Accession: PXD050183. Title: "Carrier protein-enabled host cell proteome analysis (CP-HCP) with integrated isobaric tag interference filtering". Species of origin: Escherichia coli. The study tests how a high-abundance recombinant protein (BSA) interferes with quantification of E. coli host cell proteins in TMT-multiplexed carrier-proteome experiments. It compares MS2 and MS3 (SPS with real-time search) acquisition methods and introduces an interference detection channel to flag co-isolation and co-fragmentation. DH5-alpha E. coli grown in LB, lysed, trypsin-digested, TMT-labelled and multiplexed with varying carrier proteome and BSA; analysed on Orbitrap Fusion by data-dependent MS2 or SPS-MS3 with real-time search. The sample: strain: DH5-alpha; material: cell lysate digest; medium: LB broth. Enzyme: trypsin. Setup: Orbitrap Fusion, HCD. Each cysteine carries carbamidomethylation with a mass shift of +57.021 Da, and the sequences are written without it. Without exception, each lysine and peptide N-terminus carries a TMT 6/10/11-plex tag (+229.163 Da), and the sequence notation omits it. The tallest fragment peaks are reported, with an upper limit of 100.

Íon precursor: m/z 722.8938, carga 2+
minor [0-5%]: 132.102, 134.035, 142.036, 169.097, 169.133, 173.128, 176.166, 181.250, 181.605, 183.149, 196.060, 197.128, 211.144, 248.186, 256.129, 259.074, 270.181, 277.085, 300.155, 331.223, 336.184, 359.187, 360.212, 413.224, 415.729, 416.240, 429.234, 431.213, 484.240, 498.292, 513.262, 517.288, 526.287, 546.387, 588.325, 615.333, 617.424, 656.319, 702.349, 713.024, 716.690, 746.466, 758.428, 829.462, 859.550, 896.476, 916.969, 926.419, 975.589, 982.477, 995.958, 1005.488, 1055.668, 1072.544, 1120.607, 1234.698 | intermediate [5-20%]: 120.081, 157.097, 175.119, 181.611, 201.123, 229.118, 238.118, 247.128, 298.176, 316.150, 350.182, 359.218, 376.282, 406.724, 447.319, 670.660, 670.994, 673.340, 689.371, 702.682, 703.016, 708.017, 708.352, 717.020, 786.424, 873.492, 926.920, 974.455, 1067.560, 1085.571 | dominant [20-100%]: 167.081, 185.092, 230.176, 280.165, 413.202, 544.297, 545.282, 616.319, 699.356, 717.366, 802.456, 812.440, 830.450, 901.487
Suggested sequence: EGEATLAPSLDL (confidence 99%)
Modified residues: only the fixed ones; Elemental formula: C60[13C]4H106N13[15N]O23; Precursor error: +4.9 ppm; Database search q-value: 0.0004; From protein: Alkyl hydroperoxide reductase C (ahpC, P0AE10); Protein's organism: Escherichia coli; Specificity: one end was not made by the enzyme; Stretches of unproven order: P8-S9
Peak assignments: 132.102 -> y1, 247.128 -> y2, 360.212 -> y3, 544.297 -> y5, 615.333 -> y6, 829.462 -> y8, 359.218 -> b1, 416.240 -> b2, 545.282 -> b3, 616.319 -> b4, 717.366 -> b5, 830.450 -> b6, 901.487 -> b7, 1085.571 -> b9, 229.118 -> y2-H2O, 429.234 -> y4-H2O, 526.287 -> y5-H2O, 699.356 -> b5-H2O, 812.440 -> b6-H2O, 1067.560 -> b9-H2O, 331.223 -> a1, 517.288 -> a3, 588.325 -> a4, 689.371 -> a5, 802.456 -> a6, 873.492 -> a7, 157.097 -> int. PS-CO, 167.081 -> int. PS-H2O, 169.097 -> int. AP, 173.128 -> int. SL-CO, 185.092 -> int. PS, 201.123 -> int. SL, 238.118 -> int. APS-H2O, 256.129 -> int. APS, 280.165 -> int. PSL-H2O, 298.176 -> int. PSL, 316.150 -> int. SLD, 413.202 -> int. PSLD